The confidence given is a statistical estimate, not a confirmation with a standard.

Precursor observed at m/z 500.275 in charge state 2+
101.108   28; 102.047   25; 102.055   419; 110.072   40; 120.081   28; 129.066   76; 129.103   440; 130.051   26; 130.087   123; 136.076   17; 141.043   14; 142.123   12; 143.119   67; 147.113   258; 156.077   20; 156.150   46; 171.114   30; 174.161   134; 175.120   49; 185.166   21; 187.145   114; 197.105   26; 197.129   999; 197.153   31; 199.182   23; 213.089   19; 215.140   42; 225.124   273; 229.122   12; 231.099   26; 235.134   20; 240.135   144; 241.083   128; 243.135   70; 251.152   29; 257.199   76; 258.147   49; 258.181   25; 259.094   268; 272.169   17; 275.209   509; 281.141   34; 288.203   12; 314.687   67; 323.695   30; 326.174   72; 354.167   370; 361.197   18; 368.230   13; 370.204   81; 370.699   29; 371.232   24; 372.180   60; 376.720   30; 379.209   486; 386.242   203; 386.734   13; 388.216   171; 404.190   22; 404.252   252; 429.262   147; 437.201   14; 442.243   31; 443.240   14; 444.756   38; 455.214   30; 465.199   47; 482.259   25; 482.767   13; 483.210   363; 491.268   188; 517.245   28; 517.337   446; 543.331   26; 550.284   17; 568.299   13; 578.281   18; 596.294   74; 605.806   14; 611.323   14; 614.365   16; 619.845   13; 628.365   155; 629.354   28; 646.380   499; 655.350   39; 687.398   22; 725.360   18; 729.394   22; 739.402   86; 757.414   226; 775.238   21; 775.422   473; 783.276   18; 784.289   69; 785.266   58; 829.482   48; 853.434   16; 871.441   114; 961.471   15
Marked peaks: Imm-K = 101.108, Imm-E = 102.055, y1-18 = 129.103, y1-17 = 130.087, y1 = 147.113, a2 = 197.129, internal-IE-28 = 215.140, b2 = 225.124, internal-EE-28 = 231.099, internal-EK-18 = 240.135, internal-EE-18 = 241.083, internal-IE = 243.135, y2-18 = 257.199, internal-EK = 258.147, y2-17 = 258.181, internal-EE = 259.094, y2 = 275.209, y5-18(2+) = 314.687, y5(2+) = 323.695, a3 = 326.174, b3 = 354.167, internal-LEK = 371.232, internal-IEE = 372.180, y6-18(2+) = 379.209, y3-18 = 386.242, y6(2+) = 388.216, y3 = 404.252, y7(2+) = 444.756, a4 = 455.214, b4-18 = 465.199, b4 = 483.210, p-18(2+) = 491.268, y4 = 517.337, a5 = 568.299, b5-18 = 578.281, b5 = 596.294, y5-18 = 628.365, y5-17 = 629.354, y5 = 646.380, y6-18 = 757.414, y6 = 775.422, b7 = 853.434
Potential peptides:
1) (-17.03)-QIEELEKK [99%]
Modifications: cyclisation to pyroglutamate on the N-terminus; Molecular formula: C44H74N10O16; Calculated monoisotopic mass: 998.5284 Da; Matched intensity: 80%; From protein: Glycolate oxidase iron-sulfur subunit (DVU_3028, Q726S8); Location: 279-286; Precursor neutral mass: 998.535 Da; Order not fixed by the main ion series: none

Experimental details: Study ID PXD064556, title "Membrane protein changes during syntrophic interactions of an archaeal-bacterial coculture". Species in the dataset: Nitratidesulfovibrio vulgaris str. Hildenborough and Methanococcus maripaludis S2. Sample conditions: material: whole cells; medium: CCMA medium, anaerobic, 37 °C; time: stationary phase. Digestion of the proteins employed trypsin. Fragmentation was carried out by HCD, with Orbitrap Exploris 480 as the instrument.